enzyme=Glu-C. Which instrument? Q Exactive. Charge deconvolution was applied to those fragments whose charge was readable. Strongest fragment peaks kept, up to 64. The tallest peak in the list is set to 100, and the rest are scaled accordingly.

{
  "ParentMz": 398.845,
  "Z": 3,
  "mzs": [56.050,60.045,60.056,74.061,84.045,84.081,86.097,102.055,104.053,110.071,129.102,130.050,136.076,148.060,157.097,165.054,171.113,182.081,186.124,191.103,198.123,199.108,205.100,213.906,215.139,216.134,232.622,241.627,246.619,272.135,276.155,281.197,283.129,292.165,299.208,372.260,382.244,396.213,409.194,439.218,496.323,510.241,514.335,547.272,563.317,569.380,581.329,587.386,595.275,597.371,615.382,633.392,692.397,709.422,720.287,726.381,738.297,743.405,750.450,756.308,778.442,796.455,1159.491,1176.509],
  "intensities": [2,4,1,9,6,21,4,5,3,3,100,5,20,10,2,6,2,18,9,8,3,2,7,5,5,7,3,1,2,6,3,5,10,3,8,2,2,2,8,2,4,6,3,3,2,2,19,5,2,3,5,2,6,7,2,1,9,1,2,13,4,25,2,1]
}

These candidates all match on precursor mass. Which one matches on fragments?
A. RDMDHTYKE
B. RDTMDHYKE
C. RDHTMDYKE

Answer: C

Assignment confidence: confident
Fragment assignments: y1+ +E = 148.060, y2+ +K = 276.155, y3+ +Y = 439.218, b2+ +RD = 272.135, b3+ +H = 409.194, b3++ = 205.100, b4+ +T = 510.241, b6+ +MD = 756.308, y1-H2O+ = 130.050, b4-H2O++ = 246.619, b6-H2O+ = 738.297, Imm-T = 74.061, Imm-E-H2O = 84.045, Imm-K-NH3 = 84.081, Imm-E = 102.055, Imm-M = 104.053, Imm-H = 110.071, Imm-Y = 136.076